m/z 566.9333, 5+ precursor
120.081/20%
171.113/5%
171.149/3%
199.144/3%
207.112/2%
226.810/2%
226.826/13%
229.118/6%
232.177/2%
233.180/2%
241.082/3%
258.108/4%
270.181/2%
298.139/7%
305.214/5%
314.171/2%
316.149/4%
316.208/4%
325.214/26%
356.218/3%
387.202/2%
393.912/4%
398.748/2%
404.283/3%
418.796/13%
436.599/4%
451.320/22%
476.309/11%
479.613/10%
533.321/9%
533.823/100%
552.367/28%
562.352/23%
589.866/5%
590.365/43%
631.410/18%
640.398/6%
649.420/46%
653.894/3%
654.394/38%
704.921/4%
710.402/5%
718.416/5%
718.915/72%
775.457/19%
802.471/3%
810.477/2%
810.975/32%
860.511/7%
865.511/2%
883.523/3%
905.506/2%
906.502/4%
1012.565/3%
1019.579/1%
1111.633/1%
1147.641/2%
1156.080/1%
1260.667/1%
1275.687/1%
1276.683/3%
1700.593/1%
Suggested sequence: (+304.21)-VK(+304.21)DDLQELAVVESFPTK(+304.21)
Estimated probability: 99%
Calculated mass: 2829.6309 Da
Bonds covered: 16 of 16
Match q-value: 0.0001
Residues the ladder does not order: none
Ion assignments: 451.320 y1 | 552.367 y2 | 649.420 y3 | 325.214 y3++ | 398.748 y4++ | 883.523 y5 | 1012.565 y6 | 1111.633 y7 | 404.283 b1 | 418.796 b2++ | 476.309 b3++ | 533.823 b4++ | 590.365 b5++ | 654.394 b6++ | 718.915 b7++ | 775.457 b8++ | 810.975 b9++ | 860.511 b10++ | 631.410 y3-H2O | 316.208 y3-H2O++ | 865.511 y5-H2O | 710.402 b7-NH3++ | 171.113 internal AV | 171.149 internal VV-CO | 199.144 internal VV | 229.118 internal DL | 258.108 internal QE | 270.181 internal AVV | 298.139 internal VES-H2O | 314.171 internal ELA | 316.149 internal VES | 120.081 immonium F | 305.214 intact tag

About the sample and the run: The peptides come from proteins digested with trypsin. Spectra from Orbitrap Fusion Lumos.